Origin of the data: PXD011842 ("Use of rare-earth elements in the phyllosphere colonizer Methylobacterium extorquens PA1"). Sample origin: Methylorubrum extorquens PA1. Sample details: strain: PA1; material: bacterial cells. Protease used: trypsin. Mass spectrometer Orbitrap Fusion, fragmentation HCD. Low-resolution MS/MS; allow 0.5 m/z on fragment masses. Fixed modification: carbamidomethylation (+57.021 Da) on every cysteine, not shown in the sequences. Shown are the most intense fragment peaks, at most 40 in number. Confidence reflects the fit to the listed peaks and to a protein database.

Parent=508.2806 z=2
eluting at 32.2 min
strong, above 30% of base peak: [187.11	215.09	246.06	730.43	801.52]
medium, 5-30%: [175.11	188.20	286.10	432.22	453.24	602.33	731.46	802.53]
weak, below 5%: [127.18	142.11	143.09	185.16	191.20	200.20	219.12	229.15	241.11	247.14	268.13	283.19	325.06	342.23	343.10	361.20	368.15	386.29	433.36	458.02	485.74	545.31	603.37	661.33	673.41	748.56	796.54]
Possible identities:
1. TLAGAGIADAR	99%
Mods: none
Elemental formula: C42H74N14O15
Monoisotopic mass: 1014.5458 Da
Error: +0.8 ppm
Cleavages seen: 9 of 10
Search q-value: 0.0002
Source protein: Enoyl-[acyl-carrier-protein] reductase [NADH] (fabI, A0A1S1PBD6)
Residues: 196-206
Species: Methylorubrum extorquens
Order not shown by the fragments: T1-L2
Peak annotations: y1 175.11, a2 187.11, b2 215.09, y2-NH3 229.15, y2 246.06, b3-H2O 268.13, b3 286.10, y3 361.20, y4 432.22, y4 iso1 433.36, b6-H2O 453.24, y5 545.31, y6 602.33, y6 iso1 603.37, y7 673.41, y8 730.43, y8 iso1 731.46, y9 801.52, y9 iso1 802.53